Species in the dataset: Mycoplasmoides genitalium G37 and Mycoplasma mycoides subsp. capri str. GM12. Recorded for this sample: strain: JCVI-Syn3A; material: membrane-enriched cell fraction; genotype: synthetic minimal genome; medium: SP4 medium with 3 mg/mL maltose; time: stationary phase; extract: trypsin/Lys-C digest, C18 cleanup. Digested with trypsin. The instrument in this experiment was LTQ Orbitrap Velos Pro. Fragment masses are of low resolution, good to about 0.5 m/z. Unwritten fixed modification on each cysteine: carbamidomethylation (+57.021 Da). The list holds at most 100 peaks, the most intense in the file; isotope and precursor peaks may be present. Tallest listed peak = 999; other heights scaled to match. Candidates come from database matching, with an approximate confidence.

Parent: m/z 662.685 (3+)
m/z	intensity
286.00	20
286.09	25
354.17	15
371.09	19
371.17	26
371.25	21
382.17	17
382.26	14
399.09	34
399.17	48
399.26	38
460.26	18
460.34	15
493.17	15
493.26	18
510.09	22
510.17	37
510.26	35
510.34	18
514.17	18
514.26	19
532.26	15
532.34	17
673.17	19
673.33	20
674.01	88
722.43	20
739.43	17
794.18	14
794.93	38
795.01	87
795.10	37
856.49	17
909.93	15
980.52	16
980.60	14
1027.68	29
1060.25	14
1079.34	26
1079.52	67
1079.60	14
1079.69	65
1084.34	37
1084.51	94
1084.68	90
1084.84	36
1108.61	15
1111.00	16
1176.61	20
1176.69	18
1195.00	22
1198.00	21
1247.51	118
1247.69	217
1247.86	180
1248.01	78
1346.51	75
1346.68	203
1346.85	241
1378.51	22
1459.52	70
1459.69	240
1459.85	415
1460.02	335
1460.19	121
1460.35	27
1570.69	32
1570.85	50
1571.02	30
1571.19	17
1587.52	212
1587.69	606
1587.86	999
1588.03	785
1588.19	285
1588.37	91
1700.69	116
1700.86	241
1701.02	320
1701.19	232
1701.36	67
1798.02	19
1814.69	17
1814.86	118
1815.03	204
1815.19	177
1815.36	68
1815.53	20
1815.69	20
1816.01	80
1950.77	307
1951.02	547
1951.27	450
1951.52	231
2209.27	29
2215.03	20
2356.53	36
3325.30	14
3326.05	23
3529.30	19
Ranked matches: {"GNNIQIVYGGEQEAIKPR": 0.90}
Modifications: none | Bond coverage: 8 of 17 | Observed mass: 1985.033 Da
Labelled peaks: y9 = 1027.68, y10 = 1084.51, y11 = 1247.69, y12 = 1346.85, y12++ = 674.01, y13 = 1459.85, y14 = 1587.86, y15 = 1701.02, y16 = 1815.03, b3 = 286.09, b4 = 399.17, b7 = 739.43, y14-NH3 = 1570.85, b5-NH3 = 510.17, b7-NH3 = 722.43, a4 = 371.17